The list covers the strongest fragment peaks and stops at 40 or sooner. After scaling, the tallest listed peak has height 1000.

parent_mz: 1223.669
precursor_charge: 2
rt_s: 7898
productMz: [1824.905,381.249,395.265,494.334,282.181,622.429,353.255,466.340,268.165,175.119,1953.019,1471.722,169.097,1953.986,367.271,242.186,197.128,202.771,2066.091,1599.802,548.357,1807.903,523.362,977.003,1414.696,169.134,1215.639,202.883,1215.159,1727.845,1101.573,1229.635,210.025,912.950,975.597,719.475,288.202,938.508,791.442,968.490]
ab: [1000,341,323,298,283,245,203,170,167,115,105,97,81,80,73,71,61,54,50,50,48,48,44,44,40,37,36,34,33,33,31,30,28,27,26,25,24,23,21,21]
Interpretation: VPALLKPQQGGQQYFNEFLIR
Estimated probability: 99%
Next best: none found
Modified residues: none | Elemental formula: C114H176N30O30 | Monoisotopic mass: 2445.3169 Da | Matched intensity: 92% | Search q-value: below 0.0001 | Source protein: Uncharacterized protein (LtaPh_0503500, A0A640K7X8) | Location: 28-48
Fragment assignments:
169.097 → internal-PA
169.134 → a2
175.119 → y1
197.128 → b2
242.186 → internal-LK
268.165 → b3
282.181 → internal-PAL
288.202 → y2
353.255 → a4
381.249 → b4
395.265 → internal-PALL
466.340 → a5
494.334 → b5
523.362 → internal-PALLK
548.357 → y4
622.429 → b6
719.475 → b7
791.442 → y6
912.950 → y15²⁺
938.508 → y7
968.490 → y16-NH3²⁺
975.597 → b9
977.003 → y16²⁺
1101.573 → y8
1215.159 → precursor-NH3²⁺
1229.635 → y9
1414.696 → y11
1471.722 → y12
1599.802 → y13
1727.845 → y14
1824.905 → y15
1953.019 → y16
2066.091 → y17

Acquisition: The study's record names Leishmania tarentolae and Trypanosoma cruzi cruzi. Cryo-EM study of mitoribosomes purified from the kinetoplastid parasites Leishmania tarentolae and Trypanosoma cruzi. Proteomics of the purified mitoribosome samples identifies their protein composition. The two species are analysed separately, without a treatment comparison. Digest: trypsin. Recorded with HCD fragmentation (instrument: Q Exactive).